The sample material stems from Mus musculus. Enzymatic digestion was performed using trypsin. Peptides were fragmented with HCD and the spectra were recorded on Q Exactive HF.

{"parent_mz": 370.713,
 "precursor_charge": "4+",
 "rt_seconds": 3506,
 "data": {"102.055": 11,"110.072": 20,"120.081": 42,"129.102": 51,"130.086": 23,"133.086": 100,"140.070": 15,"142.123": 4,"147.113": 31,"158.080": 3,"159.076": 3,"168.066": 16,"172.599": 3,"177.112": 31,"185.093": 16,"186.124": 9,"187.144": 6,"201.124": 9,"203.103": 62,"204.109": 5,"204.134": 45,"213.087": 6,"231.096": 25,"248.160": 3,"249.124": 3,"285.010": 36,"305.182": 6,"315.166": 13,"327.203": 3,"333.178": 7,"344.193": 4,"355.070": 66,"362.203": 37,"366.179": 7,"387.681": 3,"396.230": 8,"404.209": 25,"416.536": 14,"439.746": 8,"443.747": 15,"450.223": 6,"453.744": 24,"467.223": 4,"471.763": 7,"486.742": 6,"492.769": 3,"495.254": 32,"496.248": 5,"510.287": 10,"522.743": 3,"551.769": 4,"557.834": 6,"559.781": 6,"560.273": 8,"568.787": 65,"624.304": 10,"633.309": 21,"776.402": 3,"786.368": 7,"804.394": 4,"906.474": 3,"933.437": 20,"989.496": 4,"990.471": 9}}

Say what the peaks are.
147.113 = y_1+ +K, 248.160 = y_2+ +T, 305.182 = y_3+ +G, 362.203 = y_4+ +G, 557.834 = y_11++, 366.179 = b_3+ +DLH, 404.209 = b_7++, 906.474 = b_8+ +V, 453.744 = b_8++, 510.287 = b_9++ +L, 129.102 = y_1-H2O+, 130.086 = y_1-NH3+, 344.193 = y_4-H2O+, 172.599 = y_4-H2O++, 201.124 = a_2+, 315.166 = internal VGGT, 327.203 = internal LVGG, 110.072 = imm(H)

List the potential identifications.
DLHLGDRVLVGGTK
Posterior probability: 99%